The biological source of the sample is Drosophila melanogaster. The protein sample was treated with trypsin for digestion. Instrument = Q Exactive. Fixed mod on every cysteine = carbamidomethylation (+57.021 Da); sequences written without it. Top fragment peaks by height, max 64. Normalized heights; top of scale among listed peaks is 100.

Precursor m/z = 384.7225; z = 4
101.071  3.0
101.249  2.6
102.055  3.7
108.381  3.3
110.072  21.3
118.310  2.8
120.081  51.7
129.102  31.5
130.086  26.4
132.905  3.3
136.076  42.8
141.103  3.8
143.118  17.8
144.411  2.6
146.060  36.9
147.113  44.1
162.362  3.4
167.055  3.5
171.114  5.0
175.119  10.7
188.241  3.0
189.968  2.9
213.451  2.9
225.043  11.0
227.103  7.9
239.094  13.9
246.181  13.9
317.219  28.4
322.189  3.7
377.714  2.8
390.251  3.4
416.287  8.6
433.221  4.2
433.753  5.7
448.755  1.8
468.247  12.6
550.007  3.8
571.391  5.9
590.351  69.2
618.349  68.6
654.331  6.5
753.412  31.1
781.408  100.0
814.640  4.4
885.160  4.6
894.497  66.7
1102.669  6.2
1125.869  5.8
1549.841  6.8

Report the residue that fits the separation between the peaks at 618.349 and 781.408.
The difference is 163.059, which corresponds to tyrosine (Y), residue mass 163.063.

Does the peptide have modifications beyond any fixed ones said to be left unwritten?
Nope.

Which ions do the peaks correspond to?
102.055 is imm E; 110.072 is imm H; 129.102 is y1-H2O; 130.086 is y1-NH3; 136.076 is imm Y; 143.118 is internal VA-CO; 147.113 is y1; 171.114 is internal VA; 227.103 is internal PE; 246.181 is y2; 317.219 is y3; 416.287 is y4; 590.351 is a5; 618.349 is b5; 753.412 is a6; 781.408 is b6; 894.497 is b7

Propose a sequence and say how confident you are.
LRNPHYLPEVAVK [very high]

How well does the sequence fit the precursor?
The error is -0.7 ppm relative to the theoretical m/z of 384.7228.

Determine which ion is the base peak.
m/z: 781.408 | Ion: b6 | Description: the first 6 residues (LRNPHY), charge 1+

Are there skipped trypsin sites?
Uncut after R2; total 1.